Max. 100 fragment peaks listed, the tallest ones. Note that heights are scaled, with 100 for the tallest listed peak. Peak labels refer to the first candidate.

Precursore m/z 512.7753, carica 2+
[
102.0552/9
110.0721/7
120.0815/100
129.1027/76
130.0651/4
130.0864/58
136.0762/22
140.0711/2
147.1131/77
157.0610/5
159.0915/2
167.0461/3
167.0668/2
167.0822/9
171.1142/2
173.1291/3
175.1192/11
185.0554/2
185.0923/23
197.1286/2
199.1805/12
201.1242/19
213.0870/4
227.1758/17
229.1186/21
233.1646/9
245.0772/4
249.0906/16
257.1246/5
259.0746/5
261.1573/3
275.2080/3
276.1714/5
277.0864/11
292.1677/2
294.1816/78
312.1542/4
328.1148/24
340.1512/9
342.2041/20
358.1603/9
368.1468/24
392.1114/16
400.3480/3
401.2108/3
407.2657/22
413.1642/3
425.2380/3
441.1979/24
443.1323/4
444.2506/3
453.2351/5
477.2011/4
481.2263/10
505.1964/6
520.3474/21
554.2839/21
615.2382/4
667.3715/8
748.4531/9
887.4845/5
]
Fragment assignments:
* 147.1131 = y1
* 294.1816 = y2
* 407.2657 = y3
* 520.3474 = y4
* 748.4531 = y6
* 277.0864 = b2
* 392.1114 = b3
* 505.1964 = b4
* 129.1027 = y1-H2O
* 130.0864 = y1-NH3
* 276.1714 = y2-H2O
* 213.0870 = b2-CH4SO
* 259.0746 = b2-H2O
* 328.1148 = b3-CH4SO
* 441.1979 = b4-CH4SO
* 554.2839 = b5-CH4SO
* 667.3715 = b6-CH4SO
* 249.0906 = a2
* 477.2011 = a4
* 199.1805 = int IL-CO
* 201.1242 = int DI-CO
* 227.1758 = int IL
* 229.1186 = int DI
* 245.0772 = int ED
* 340.1512 = int EDI-H2O
* 342.2041 = int DIL
* 358.1603 = int EDI
* 102.0552 = imm(E)
* 120.0815 = imm(F)
Best match: M[+15.9949]EDILLFK
Probability correct: 99%
Elemental formula: C47H77N9O14S
Calculated monoisotopic mass: 1023.5311 Da
Precursor mass error: +4.9 ppm
Intensity explained: 79%
Cleavages seen: 6 of 7
From protein: Deoxyribose-phosphate aldolase (deoC, A0AAE6IUU8)
Protein positions: 165-172
Neutral mass: 1023.536 Da
Residues the ladder does not order: M1-E2

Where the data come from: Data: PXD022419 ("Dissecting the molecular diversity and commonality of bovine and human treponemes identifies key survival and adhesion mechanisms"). Conditions of this sample: material: cell pellet. Cleavage enzyme: trypsin. Instrument = Q Exactive.